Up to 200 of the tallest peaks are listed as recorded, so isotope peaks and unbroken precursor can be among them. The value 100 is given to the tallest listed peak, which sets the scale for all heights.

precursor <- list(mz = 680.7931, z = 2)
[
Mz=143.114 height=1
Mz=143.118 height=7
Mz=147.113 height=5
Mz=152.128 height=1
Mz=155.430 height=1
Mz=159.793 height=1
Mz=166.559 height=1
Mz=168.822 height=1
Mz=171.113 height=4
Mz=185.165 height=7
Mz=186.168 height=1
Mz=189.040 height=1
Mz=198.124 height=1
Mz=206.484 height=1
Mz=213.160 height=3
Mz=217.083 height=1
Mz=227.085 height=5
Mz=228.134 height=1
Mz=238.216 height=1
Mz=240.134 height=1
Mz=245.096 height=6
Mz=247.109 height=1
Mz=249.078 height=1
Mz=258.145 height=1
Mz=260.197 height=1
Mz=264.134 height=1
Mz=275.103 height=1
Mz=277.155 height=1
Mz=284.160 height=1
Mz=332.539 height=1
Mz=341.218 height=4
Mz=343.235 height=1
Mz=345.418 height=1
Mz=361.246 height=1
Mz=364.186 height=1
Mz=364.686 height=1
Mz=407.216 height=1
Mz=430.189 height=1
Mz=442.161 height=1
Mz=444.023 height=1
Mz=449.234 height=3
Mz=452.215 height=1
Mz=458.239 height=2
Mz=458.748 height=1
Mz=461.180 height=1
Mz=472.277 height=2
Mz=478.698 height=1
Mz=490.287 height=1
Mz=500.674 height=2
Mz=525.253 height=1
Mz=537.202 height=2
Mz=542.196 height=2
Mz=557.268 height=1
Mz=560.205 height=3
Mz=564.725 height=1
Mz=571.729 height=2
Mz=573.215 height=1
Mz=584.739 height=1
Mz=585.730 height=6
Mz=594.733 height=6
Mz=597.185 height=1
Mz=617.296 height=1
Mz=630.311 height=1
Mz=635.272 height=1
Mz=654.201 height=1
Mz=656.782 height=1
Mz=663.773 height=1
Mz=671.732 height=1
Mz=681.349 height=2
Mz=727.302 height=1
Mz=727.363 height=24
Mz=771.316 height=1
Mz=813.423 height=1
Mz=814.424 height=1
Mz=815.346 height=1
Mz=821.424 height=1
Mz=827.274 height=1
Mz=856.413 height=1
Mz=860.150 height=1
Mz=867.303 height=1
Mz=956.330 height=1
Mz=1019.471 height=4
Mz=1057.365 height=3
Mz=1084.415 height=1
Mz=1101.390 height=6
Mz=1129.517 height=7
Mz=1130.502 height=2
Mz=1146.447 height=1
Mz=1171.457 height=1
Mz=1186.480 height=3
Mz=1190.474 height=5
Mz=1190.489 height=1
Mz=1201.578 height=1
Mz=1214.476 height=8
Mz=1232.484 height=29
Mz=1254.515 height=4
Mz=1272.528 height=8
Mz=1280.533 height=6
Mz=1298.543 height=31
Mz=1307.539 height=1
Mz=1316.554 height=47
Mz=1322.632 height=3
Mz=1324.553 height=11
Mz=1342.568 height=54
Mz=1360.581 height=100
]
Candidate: GLSEDTTEETLK, carrying a calcium ion in place of two protons (+37.947 Da) at an undetermined site, 30%
Observed mass: 1359.572 Da
What each peak is: 143.118 is a_2 | 147.113 is y_1 | 171.113 is b_2 | 240.134 is b_3-H2O | 258.145 is b_3 | 260.197 is y_2 | 343.235 is y_3-H2O | 361.246 is y_3 | 472.277 is y_4-H2O | 490.287 is y_4 | 821.424 is y_7 | 1101.390 is b_10 | 1186.480 is a_11 | 1190.474 is y_10 | 1214.476 is b_11 | 1360.581 is prec

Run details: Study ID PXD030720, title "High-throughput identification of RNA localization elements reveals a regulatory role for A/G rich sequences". Material from Mus musculus was analysed. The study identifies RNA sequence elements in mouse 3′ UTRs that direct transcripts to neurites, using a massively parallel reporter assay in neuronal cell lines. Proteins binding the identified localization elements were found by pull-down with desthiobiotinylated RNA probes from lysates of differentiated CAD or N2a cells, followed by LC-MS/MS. Desthiobiotinylated in vitro transcribed RNA probes on streptavidin beads incubated with differentiated CAD or N2a cell lysate; eluates TCA-precipitated, microwave-assisted trypsin digestion; nanoAcquity UPLC with Q Exactive, HCD; MaxQuant label-free. Sample conditions: material: RNA pull-down eluate from differentiated neuronal cell lysate; extract: desthiobiotinylated RNA affinity purification. Digestion was done with trypsin. Acquisition was done on Q Exactive HF. Where isotope peaks gave a fragment's charge, it was converted to its singly charged m/z.